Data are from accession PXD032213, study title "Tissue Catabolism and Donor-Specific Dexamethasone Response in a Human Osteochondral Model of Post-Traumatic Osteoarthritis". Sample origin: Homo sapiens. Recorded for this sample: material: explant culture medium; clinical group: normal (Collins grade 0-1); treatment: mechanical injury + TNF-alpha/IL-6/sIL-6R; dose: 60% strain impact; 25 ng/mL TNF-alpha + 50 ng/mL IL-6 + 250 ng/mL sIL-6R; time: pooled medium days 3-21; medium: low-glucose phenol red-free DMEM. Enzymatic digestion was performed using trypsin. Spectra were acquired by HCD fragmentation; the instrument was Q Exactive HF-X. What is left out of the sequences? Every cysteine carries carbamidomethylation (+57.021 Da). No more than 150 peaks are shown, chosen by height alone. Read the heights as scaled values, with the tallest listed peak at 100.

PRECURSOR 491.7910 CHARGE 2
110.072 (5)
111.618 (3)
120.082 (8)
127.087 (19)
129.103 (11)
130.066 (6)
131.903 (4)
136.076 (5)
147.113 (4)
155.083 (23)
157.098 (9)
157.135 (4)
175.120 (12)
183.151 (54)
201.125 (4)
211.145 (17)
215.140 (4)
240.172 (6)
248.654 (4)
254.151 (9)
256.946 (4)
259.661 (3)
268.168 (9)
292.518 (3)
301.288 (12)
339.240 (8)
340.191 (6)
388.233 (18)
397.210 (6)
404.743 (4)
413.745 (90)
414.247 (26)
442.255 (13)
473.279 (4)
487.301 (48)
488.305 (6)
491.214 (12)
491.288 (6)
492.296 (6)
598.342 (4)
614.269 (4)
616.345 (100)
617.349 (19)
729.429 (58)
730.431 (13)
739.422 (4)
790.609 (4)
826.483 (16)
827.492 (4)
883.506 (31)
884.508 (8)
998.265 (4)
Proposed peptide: VGPLEVNVR - firm
Elemental formula: C43H75N13O13 | Calculated monoisotopic mass: 981.5607 Da | Precursor error: +6.8 ppm | Intensity explained: 83% | Bond coverage: 7 of 8 | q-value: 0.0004 | Species: Homo sapiens | Cleavage: one end was not made by the enzyme
Peaks accounted for: 127.087 -> GP-CO internal, 129.103 -> a2, 155.083 -> GP internal, 157.098 -> b2, 175.120 -> y1, 183.151 -> PL-CO internal, 211.145 -> PL internal, 254.151 -> b3, 268.168 -> GPL internal, 340.191 -> PLE internal, 388.233 -> y3, 397.210 -> GPLE internal, 404.743 -> y7-H2O(2+), 413.745 -> y7(2+), 414.247 -> y7(2+) iso1, 442.255 -> y8(2+), 487.301 -> y4, 488.305 -> y4 iso1, 616.345 -> y5, 617.349 -> y5 iso1, 729.429 -> y6, 730.431 -> y6 iso1, 826.483 -> y7, 827.492 -> y7 iso1, 883.506 -> y8, 884.508 -> y8 iso1